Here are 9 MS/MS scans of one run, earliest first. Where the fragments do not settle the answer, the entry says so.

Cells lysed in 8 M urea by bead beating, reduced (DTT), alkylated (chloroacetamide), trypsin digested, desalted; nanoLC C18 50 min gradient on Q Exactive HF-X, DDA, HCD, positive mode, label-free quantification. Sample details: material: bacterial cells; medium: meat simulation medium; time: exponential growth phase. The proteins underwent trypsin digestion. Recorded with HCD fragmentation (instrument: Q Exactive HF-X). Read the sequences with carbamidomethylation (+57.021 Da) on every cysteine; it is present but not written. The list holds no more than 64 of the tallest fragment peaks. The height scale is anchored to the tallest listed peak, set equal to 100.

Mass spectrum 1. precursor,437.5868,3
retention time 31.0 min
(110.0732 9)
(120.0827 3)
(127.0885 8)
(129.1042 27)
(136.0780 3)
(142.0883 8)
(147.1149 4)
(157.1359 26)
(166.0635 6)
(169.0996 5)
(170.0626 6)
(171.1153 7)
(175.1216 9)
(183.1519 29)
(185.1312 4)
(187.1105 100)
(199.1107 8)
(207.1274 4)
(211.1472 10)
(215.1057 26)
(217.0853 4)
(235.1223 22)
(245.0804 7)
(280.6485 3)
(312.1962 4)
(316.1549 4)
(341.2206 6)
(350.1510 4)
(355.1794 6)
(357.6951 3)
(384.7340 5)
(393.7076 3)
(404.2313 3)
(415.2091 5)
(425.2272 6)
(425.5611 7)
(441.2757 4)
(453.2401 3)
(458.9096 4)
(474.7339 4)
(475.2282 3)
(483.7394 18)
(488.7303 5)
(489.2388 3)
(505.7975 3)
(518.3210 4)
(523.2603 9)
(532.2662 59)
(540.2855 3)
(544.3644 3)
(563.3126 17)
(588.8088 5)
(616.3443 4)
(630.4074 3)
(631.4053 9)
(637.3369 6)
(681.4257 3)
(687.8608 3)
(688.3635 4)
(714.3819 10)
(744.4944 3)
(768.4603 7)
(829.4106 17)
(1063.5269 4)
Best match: AIDEISHQIKR at M+1
Match confidence: 0.90
Marked peaks: 110.0732 [immonium H] | 157.1359 [a2] | 175.1216 [y1] | 185.1312 [b2] | 341.2206 [y5^2] | 384.7340 [y6^2] | 441.2757 [y7^2] | 505.7975 [y8^2] | 544.3644 [y4] | 563.3126 [y9^2] | 681.4257 [y5] | 768.4603 [y6]

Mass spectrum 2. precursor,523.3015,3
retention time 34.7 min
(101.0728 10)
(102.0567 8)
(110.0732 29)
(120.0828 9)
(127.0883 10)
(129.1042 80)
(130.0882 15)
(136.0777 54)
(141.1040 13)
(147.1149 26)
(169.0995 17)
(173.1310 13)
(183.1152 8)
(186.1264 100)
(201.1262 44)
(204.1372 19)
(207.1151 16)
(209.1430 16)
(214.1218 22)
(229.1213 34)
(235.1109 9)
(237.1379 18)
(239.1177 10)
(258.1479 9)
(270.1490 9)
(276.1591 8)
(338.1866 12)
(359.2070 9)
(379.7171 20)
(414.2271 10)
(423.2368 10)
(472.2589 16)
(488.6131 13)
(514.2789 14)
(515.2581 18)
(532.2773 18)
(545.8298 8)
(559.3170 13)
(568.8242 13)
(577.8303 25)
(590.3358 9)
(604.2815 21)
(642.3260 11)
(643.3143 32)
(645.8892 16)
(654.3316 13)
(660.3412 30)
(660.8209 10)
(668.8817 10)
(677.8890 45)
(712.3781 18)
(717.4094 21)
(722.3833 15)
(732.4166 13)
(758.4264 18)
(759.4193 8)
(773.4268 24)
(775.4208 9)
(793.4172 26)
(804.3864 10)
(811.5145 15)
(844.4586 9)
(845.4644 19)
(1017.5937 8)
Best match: NVSIHTAKPGM[+15.9949]VIGK
Match confidence: 0.70
Runners-up: NVSIHTAKP[+15.9949]GMVIGK, probability 0.15
The doubt is over which residue is modified.
Marked peaks (first sequence): 110.0732 [immonium H] | 129.1042 [y1-H2O] | 130.0882 [y1-NH3] | 147.1149 [y1] | 186.1264 [a2] | 204.1372 [y2] | 214.1218 [b2] | 338.1866 [int(SIH)] | 359.2070 [y7^2] | 514.2789 [int(PGM[+15.9949]VI)] | 545.8298 [y11-CH4SO^2] | 568.8242 [y11-H2O^2] | 577.8303 [y11^2] | 645.8892 [y13-CH4SO^2] | 668.8817 [y13-H2O^2] | 677.8890 [y13^2] | 717.4094 [y7] | 1017.5937 [y10]

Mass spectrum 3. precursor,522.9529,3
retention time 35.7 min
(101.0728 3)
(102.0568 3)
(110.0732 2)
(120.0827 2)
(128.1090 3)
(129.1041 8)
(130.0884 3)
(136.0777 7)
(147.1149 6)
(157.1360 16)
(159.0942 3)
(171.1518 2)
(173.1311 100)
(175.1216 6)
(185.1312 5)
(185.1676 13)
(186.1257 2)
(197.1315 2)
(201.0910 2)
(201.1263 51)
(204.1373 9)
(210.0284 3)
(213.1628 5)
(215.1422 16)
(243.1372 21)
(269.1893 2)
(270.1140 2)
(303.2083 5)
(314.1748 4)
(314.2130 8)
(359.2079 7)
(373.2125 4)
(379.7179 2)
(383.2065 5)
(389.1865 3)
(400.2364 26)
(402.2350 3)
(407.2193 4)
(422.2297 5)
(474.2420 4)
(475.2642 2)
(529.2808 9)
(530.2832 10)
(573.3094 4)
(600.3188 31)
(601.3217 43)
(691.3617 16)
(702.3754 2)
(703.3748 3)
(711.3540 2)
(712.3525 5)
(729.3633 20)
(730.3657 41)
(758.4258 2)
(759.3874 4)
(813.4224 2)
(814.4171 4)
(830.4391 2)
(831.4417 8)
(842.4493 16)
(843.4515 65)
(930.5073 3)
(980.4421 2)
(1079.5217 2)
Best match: ALTEREEATYVVGK at M+1
Match confidence: 0.70
Marked peaks: 102.0568 [immonium E] | 129.1041 [y1-H2O] | 130.0884 [y1-NH3] | 136.0777 [immonium Y] | 147.1149 [y1] | 157.1360 [a2] | 185.1312 [b2] | 186.1257 [y2-H2O] | 204.1373 [y2] | 303.2083 [y3] | 691.3617 [y12^2]

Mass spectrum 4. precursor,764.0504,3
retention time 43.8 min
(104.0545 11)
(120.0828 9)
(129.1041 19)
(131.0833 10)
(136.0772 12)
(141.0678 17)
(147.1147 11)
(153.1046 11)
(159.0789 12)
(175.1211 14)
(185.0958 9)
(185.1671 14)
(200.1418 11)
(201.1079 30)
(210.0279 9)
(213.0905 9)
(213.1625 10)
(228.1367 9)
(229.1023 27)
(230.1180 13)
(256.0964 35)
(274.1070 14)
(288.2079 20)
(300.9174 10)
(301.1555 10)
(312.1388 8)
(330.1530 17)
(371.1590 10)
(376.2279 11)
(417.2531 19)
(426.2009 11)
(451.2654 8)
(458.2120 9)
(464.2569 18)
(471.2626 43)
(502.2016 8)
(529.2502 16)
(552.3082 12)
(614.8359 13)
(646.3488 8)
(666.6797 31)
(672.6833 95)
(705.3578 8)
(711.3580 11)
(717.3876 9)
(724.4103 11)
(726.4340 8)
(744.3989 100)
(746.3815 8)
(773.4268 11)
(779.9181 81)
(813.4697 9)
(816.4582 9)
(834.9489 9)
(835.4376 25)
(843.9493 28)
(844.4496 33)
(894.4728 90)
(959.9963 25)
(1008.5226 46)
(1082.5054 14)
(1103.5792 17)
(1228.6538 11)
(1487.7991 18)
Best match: ASDPMTQAPSTVSDKQLDELR at M+1
Match confidence: 0.99
Marked peaks: 104.0545 [immonium M] | 131.0833 [a2] | 141.0678 [b2-H2O] | 159.0789 [b2] | 175.1211 [y1] | 185.0958 [int(PS)] | 201.1079 [int(PM-CO)] | 213.0905 [int(DP)] | 229.1023 [int(PM)] | 230.1180 [int(TQ)] | 256.0964 [b3-H2O] | 274.1070 [b3] | 288.2079 [y2] | 301.1555 [int(TQA)] | 330.1530 [int(PMT)] | 371.1590 [b4] | 417.2531 [y3] | 451.2654 [y7^2] | 458.2120 [int(PMTQ)] | 502.2016 [b5] | 529.2502 [int(PMTQA)] | 672.6833 [y18^3] | 744.3989 [y13^2] | 773.4268 [y6] | 779.9181 [y14^2] | 834.9489 [y15-H2O^2] | 835.4376 [y15-NH3^2] | 843.9493 [y15^2] | 844.4496 [y15^2+i] | 894.4728 [y16^2] | 959.9963 [y17^2] | 1008.5226 [y18^2] | 1103.5792 [y9] | 1487.7991 [y13]

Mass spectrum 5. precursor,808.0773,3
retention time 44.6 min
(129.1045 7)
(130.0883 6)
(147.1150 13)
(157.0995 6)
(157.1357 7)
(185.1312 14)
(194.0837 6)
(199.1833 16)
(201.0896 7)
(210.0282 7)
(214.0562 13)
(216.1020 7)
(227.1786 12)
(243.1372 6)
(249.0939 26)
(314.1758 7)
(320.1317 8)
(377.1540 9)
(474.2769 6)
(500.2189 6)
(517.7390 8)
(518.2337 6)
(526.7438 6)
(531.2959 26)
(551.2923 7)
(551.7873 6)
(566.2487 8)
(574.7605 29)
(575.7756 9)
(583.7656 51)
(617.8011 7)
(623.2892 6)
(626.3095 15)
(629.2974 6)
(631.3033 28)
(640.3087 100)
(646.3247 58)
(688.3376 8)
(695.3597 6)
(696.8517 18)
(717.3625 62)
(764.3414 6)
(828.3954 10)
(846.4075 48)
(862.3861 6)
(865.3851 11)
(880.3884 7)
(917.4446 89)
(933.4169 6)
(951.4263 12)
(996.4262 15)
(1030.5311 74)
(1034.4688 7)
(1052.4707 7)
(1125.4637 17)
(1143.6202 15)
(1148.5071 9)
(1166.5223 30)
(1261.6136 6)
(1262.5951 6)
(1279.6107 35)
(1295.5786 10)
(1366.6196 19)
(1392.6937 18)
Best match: ELENHQEATNLIIAEAN[+0.9840]GNNVK
Match confidence: 0.98
Error: +13.6 ppm
Marked peaks: 129.1045 [y1-H2O] | 130.0883 [y1-NH3] | 147.1150 [y1] | 157.1357 [int(IA-CO)] | 185.1312 [int(IA)] | 199.1833 [int(LI-CO)] | 201.0896 [int(EA)] | 216.1020 [int(TN)] | 227.1786 [int(LI)] | 243.1372 [b2] | 314.1758 [int(IAE)] | 474.2769 [y4] | 517.7390 [b9-H2O^2] | 518.2337 [b9-NH3^2] | 526.7438 [b9^2] | 531.2959 [y5] | 574.7605 [b10-H2O^2] | 583.7656 [b10^2] | 623.2892 [b5] | 629.2974 [y6-NH3] | 631.3033 [b11-H2O^2] | 640.3087 [b11^2] | 646.3247 [y6] | 688.3376 [b12-NH3^2] | 696.8517 [b12^2] | 717.3625 [y7] | 828.3954 [y8-H2O] | 846.4075 [y8] | 862.3861 [b7-H2O] | 880.3884 [b7] | 917.4446 [y9] | 933.4169 [b8-H2O] | 951.4263 [b8] | 1030.5311 [y10] | 1034.4688 [b9-H2O] | 1052.4707 [b9] | 1143.6202 [y11] | 1148.5071 [b10-H2O] | 1166.5223 [b10] | 1279.6107 [b11] | 1392.6937 [b12]

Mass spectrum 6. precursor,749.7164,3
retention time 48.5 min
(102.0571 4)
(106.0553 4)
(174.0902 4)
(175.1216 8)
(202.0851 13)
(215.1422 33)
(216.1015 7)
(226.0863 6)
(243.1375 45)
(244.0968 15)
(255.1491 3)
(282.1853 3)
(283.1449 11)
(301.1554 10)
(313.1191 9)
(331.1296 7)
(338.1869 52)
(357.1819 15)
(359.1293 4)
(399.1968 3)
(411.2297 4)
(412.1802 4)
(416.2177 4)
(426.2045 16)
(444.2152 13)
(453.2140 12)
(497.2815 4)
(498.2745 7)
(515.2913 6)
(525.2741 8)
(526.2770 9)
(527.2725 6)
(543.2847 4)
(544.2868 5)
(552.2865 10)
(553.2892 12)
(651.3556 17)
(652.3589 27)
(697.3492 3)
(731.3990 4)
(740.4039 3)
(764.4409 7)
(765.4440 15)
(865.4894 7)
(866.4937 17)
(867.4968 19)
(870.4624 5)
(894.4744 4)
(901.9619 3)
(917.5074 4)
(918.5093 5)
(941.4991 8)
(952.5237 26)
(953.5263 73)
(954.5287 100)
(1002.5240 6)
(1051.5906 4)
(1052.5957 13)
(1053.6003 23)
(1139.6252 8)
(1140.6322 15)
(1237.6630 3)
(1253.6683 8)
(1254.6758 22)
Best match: no peptide assigned

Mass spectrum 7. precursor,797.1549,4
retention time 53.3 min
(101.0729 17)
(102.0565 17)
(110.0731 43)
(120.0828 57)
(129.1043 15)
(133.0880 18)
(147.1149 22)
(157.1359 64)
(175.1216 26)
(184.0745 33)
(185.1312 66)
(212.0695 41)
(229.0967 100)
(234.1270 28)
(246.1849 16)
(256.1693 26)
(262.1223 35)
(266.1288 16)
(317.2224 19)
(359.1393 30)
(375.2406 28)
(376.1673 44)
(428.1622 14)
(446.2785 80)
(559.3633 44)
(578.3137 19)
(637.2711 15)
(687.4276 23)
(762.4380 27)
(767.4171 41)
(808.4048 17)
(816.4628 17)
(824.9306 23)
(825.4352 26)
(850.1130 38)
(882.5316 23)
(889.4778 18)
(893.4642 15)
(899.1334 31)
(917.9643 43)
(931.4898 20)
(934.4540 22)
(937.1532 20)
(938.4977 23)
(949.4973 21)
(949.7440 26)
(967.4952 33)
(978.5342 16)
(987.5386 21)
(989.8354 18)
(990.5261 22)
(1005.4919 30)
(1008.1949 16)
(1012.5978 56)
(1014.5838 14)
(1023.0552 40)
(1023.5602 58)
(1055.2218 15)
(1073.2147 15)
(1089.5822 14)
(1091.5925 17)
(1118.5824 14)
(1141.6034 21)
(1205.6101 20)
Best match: NNFNFGGEQSGHIVLLDHNTTGDGMLVAVK at M+1
Match confidence: 0.65
Runners-up: NNFNFGGEQSGHIVLLDHN[+0.9840]TTGDGMLVAVK, probability 0.25
Either deamidation, or the instrument picked a heavier isotope.
Marked peaks (first sequence): 101.0729 [immonium Q] | 102.0565 [immonium E] | 110.0731 [immonium H] | 120.0828 [immonium F] | 129.1043 [y1-H2O] | 147.1149 [y1] | 212.0695 [b2-NH3] | 229.0967 [b2] | 246.1849 [y2] | 262.1223 [int(FGG)] | 317.2224 [y3] | 359.1393 [b3-NH3] | 376.1673 [b3] | 850.1130 [y25^3] | 899.1334 [y26^3] | 937.1532 [y27^3] | 1091.5925 [y11]

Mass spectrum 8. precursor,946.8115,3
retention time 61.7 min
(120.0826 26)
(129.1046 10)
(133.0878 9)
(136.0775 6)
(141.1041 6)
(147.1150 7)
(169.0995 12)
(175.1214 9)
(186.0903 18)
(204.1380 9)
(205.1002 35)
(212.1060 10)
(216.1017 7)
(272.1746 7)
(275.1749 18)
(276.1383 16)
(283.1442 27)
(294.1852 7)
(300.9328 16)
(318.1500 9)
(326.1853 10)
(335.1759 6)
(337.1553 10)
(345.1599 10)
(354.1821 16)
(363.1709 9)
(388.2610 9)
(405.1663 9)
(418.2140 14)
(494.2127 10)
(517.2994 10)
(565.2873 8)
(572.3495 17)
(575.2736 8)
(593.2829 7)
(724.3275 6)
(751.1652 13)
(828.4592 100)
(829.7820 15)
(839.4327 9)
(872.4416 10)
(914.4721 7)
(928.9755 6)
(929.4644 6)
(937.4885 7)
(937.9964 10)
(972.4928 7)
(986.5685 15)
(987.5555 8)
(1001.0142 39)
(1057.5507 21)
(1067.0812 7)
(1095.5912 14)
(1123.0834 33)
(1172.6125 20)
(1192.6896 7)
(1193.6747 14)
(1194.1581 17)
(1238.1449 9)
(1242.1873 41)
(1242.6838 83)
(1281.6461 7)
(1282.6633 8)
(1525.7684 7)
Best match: FGASMVMIGSLFAGHEESPGTTIEIAGK at M+1
Match confidence: 0.99
Marked peaks: 120.0826 [immonium F] | 129.1046 [y1-H2O] | 147.1150 [y1] | 204.1380 [y2] | 205.1002 [b2] | 216.1017 [int(GAS)] | 275.1749 [y3] | 276.1383 [b3] | 318.1500 [int(SMV)] | 335.1759 [a4] | 345.1599 [b4-H2O] | 363.1709 [b4] | 388.2610 [y4] | 494.2127 [b5] | 517.2994 [y5] | 565.2873 [a6] | 575.2736 [b6-H2O] | 593.2829 [b6] | 724.3275 [b7] | 872.4416 [y17^2] | 928.9755 [y18^2] | 972.4928 [y19^2] | 986.5685 [y10] | 1001.0142 [y20^2] | 1057.5507 [y21^2] | 1123.0834 [y22^2] | 1172.6125 [y23^2] | 1238.1449 [y24^2] | 1281.6461 [y25^2] | 1525.7684 [y15]

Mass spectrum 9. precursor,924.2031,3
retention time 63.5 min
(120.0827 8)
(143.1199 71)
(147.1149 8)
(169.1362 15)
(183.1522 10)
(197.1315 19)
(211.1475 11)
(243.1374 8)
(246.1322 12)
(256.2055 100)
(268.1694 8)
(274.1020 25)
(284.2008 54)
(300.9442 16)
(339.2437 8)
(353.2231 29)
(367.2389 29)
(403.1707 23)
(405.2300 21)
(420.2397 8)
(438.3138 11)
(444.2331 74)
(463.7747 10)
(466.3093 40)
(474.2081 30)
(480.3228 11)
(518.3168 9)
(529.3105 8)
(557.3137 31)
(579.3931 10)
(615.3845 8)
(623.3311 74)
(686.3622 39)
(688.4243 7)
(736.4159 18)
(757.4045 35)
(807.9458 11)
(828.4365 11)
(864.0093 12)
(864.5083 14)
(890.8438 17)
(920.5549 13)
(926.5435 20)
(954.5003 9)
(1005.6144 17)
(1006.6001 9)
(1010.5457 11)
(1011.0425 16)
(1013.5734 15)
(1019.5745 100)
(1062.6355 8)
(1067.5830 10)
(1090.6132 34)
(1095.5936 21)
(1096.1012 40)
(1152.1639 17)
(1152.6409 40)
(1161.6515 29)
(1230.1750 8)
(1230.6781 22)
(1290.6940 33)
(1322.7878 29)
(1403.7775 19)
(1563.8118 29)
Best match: VPLGVIGIIYESRPN[+0.9840]VTVDAAALCLK at M+1
Match confidence: 0.80
Runners-up: VPLGVIGIIYESRPNVTVDAAALCLK at M+2, probability 0.10
Either deamidation, or the instrument picked a heavier isotope.
Marked peaks (first sequence): 147.1149 [y1] | 169.1362 [a2] | 197.1315 [b2] | 339.2437 [a4] | 367.2389 [b4] | 438.3138 [a5] | 466.3093 [b5] | 579.3931 [b6] | 954.5003 [y17^2] | 1011.0425 [y18^2] | 1067.5830 [y19^2] | 1152.6409 [y21^2] | 1230.6781 [y23^2]